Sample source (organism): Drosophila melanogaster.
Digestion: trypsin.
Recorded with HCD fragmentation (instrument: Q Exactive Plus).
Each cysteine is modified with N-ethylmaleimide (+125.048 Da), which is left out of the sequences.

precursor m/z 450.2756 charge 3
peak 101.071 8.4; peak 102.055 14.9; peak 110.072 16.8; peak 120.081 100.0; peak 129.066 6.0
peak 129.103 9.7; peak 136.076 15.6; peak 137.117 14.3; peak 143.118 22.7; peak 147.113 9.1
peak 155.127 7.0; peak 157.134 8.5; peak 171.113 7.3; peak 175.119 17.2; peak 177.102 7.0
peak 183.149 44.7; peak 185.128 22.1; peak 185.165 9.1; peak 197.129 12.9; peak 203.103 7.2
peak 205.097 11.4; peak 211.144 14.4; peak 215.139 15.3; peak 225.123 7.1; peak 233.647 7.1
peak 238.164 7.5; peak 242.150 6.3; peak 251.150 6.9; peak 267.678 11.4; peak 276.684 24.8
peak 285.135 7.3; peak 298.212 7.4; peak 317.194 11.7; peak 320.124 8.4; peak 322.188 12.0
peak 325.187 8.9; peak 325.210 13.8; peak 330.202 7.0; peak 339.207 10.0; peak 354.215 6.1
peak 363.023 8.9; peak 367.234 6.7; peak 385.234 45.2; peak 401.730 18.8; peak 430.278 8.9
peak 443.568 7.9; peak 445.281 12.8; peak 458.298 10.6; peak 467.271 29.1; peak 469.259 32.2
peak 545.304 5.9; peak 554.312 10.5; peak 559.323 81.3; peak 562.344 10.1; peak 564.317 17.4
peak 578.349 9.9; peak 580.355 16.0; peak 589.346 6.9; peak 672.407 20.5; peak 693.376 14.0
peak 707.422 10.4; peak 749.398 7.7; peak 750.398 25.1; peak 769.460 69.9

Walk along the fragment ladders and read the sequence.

Precursor m/z = 450.2756, charge = 3+, neutral mass = 1347.805 Da.

The y ions, taken from the C-terminus, build up from water plus a proton (19.018):
y1 185.128: +166.110 = R(+10.01)
y2 298.212: +113.084 = L/I
y3 445.281: +147.069 = F
y4 559.323: +114.042 = N
y5 672.407: +113.084 = L/I
y6 769.460: +97.053 = P
From the final y ion to the full peptide (MH+): 579.35 = a gap of unknown composition

The b-ion series, read from the N-terminus, with a start of 1.007 (one proton):
b? 238.164: +237.157 = a gap of unknown composition
b? 467.271: +229.107 = perhaps Q + T (order unknown)
b? 580.355: +113.084 = L/I

Together the steps give [237.157][229.107]LPLNFLR(+10), with each open stretch written as its mass. L is written for L/I.

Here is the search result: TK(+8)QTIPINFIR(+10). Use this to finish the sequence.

Gap 237.157 -> TK(+8) (237.157)
Gap 229.107 -> QT (229.106)
Peptide mass: 1347.799 Da (calculated).

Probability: 0.99
Identified fragments:
120.08	imm F
559.32	y4
769.46	y6
385.23	y6^2+
183.15	int. IP-CO
467.27	b4
185.13	y1
672.41	y5
580.36	b5
215.14	int. TI
211.14	int. IP
197.13	int. TI-H2O
445.28	y3
562.34	b5-H2O
339.21	b6^2+
325.19	int. PIN
101.07	imm Q
238.16	b2
298.21	y2
330.20	b6-H2O^2+